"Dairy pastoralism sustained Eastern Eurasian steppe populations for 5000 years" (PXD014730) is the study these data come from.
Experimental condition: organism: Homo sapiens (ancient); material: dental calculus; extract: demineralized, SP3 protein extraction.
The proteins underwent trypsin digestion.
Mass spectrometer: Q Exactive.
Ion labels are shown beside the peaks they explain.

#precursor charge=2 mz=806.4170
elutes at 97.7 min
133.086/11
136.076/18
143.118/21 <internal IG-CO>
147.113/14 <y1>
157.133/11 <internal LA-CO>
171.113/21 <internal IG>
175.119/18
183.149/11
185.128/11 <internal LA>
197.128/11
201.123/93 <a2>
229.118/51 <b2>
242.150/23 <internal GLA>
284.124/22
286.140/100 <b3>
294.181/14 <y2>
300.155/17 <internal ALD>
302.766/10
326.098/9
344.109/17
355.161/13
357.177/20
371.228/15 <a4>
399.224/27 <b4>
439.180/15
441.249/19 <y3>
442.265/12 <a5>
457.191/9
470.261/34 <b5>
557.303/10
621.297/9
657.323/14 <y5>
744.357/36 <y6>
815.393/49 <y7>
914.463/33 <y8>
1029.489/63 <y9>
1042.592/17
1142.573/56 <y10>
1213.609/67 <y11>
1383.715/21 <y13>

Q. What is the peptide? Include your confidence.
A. DIGLALDVASSEFFK
Confidence: 0.99